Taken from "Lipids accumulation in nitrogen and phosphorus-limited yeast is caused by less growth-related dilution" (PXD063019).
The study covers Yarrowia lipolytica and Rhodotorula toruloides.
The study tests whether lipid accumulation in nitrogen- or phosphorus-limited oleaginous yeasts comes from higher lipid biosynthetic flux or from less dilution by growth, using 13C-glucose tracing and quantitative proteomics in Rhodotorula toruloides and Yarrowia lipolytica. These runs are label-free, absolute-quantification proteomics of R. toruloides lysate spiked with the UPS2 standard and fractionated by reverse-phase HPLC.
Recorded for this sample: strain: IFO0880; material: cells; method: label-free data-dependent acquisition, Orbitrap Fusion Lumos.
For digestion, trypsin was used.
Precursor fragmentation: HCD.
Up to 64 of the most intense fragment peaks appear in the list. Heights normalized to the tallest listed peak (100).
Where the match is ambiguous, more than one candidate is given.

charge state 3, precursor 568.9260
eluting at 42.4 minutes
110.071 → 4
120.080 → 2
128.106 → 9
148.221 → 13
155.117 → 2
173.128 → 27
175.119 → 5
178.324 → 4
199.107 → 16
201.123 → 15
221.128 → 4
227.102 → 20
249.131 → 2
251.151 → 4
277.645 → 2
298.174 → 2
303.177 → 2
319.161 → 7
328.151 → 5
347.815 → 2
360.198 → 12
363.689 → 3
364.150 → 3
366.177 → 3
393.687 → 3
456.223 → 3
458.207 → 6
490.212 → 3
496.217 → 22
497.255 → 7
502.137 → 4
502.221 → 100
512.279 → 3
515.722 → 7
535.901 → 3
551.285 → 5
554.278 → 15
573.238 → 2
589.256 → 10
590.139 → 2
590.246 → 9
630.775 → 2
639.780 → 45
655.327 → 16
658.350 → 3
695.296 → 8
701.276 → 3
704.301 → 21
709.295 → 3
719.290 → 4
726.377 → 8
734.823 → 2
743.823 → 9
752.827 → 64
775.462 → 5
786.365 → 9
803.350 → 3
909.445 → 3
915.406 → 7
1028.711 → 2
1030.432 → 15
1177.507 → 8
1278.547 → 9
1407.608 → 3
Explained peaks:
110.071	Imm-H
120.080	Imm-F
173.128	a2
175.119	y1
199.107	internal-TP
201.123	b2
227.102	internal-PE
249.131	y4++
277.645	y5++
298.174	b3
303.177	y2
319.161	y6-H2O++
328.151	internal-TPE
360.198	y3
364.150	internal-TFD
393.687	y7++
458.207	y8++
497.255	y4
502.221	y13+++
515.722	y9++
535.901	y14+++
554.278	y5
589.256	y10++
590.246	internal-PETFD
630.775	y11-H2O++
639.780	y11++
655.327	y6
695.296	y12-H2O++
704.301	y12++
719.290	internal-PETFDE
743.823	y13-H2O++
752.827	y13++
786.365	y7
803.350	y14++
915.406	y8
1030.432	y9
1177.507	y10
1278.547	y11
1407.608	y12
Proposed peptides:
  VTPETFDEMTGHGQR (prob. 0.99)
Mods: none
Elemental formula: C71H109N21O26S
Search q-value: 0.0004
Order not shown by the fragments: none